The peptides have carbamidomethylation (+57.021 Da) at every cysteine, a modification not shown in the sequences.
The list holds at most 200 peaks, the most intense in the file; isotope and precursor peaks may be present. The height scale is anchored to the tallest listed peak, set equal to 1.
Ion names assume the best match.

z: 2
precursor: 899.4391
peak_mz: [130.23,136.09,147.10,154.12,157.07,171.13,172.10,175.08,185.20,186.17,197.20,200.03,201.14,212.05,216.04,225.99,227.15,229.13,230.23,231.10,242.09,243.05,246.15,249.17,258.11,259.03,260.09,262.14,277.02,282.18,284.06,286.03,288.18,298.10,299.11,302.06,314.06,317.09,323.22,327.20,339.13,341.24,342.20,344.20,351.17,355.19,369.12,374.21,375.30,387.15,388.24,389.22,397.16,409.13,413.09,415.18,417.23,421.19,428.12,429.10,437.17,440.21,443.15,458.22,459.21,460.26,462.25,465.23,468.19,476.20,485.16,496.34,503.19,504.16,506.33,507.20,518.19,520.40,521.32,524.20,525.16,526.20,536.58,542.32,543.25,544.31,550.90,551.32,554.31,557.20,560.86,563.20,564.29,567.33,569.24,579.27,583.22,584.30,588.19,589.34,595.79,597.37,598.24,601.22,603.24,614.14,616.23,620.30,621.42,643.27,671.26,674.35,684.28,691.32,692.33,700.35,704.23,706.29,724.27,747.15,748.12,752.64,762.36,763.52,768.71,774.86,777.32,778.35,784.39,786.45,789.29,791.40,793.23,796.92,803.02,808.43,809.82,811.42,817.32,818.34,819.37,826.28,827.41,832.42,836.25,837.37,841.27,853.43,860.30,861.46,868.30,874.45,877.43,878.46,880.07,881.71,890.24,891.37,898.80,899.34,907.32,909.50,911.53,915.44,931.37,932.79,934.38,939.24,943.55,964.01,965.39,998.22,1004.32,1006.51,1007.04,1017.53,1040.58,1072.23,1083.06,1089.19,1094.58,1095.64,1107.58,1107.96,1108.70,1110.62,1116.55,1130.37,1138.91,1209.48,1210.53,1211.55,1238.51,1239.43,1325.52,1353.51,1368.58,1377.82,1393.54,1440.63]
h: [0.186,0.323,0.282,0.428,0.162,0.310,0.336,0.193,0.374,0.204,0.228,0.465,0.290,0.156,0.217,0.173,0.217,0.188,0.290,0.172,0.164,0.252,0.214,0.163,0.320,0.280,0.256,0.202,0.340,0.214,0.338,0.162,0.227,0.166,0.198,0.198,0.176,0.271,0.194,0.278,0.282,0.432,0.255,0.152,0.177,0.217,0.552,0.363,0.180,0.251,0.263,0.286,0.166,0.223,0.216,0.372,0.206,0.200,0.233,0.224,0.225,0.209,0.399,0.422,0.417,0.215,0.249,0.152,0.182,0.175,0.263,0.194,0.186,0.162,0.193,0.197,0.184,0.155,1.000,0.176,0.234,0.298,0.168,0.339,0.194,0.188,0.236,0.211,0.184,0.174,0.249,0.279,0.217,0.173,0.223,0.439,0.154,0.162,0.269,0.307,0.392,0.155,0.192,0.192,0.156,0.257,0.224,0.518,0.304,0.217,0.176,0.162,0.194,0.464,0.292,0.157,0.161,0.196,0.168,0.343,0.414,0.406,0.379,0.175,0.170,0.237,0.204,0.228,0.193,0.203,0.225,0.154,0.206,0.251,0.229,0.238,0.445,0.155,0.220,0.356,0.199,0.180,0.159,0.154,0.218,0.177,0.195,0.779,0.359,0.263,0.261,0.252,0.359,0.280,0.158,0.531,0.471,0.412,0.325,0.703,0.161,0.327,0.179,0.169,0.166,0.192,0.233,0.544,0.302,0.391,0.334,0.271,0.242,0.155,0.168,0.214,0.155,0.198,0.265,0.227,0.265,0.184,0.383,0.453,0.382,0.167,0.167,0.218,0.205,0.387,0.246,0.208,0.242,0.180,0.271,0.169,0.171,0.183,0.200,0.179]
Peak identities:
  147.10 y1 +K
  317.09 y3 +GL
  374.21 y4 +G
  521.32 y5 +F
  620.30 y6 +V
  762.36 y8 +AA
  877.43 y9 +D
  1006.51 y10 +E
  1107.58 y11 +T
  1238.51 y12 +M
  1325.52 y13 +S
  200.03 b2 +QA
  299.11 b3 +V
  282.18 b3-NH3
  369.12 b4-NH3
  542.32 b6-H2O
  172.10 a2
  674.35 b7-NH3 or y7-NH3
  691.32 b7 or y7
  890.24 prec-H2O++
  763.52 y8 isotope
  1239.43 y12 isotope
Candidate: QAVSSSMTEDAAVFGGLK [99%]
Mods: none | Chemical formula: C76H124N20O28S | Calculated monoisotopic mass: 1796.8615 Da | Error: +1.2 ppm | Explained intensity: 15% | Protein match: Nitrogenase molybdenum-iron protein beta chain (nifK, O84930) | Termini: one end was not made by the enzyme

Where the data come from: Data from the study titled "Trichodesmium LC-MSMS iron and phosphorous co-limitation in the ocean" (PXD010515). The sample material stems from Trichodesmium erythraeum IMS101. Sample conditions: strain: IMS101. The sample was digested using trypsin. For these measurements the instrument was Orbitrap Fusion. Fragment m/z values are accurate only to about 0.5.